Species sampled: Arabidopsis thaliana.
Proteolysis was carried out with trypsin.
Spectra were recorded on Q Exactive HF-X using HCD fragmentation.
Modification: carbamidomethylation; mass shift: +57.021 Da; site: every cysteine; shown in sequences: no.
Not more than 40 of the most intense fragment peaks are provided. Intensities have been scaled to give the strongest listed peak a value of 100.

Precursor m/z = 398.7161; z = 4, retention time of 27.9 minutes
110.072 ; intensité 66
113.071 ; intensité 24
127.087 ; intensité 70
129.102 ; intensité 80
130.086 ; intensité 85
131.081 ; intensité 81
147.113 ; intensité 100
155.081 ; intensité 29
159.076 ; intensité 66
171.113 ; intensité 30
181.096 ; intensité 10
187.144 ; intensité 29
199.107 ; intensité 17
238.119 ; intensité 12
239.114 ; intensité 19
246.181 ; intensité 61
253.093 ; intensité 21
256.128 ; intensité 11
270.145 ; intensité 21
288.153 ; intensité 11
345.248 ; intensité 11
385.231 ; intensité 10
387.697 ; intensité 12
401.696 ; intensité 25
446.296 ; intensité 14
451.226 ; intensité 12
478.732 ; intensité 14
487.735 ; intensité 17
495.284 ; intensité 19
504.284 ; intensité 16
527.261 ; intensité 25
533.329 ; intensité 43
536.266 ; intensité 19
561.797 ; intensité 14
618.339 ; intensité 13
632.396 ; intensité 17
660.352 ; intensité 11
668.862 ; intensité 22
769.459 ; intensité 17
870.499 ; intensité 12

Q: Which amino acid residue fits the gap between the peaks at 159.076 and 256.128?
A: A gap of 97.052 fits proline (P), residue mass 97.053.

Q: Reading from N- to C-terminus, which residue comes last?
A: K = lysine.

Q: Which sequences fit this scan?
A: {"TGPTLDHTHVSTVVK": "99%"}

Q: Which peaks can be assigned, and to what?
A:
147.113,y1 +K
246.181,y2 +V
345.248,y3 +V
446.296,y4 +T
533.329,y5 +S
632.396,y6 +V
769.459,y7 +H
385.231,y7^2
870.499,y8 +T
504.284,y9^2 +H
561.797,y10^2 +D
618.339,y11^2 +L
668.862,y12^2 +T
159.076,b2 +TG
256.128,b3 +P
129.102,y1-H2O
130.086,y1-NH3
660.352,y12-NH3^2
238.119,b3-H2O
131.081,a2
127.087,internal GP-CO
155.081,internal GP
171.113,internal PT-CO
181.096,internal PT-H2O
199.107,internal PT
239.114,internal HT
253.093,internal DH
270.145,internal VST-H2O
288.153,internal VST
110.072,immonium H

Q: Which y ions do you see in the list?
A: y1, y2, y3, y4, y5, y6, y7, y8, y9, y10, y11 and y12.

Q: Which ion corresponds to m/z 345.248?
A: The annotation at m/z 345.248 is y3, which stands for the last 3 residues (VVK), charge 1+.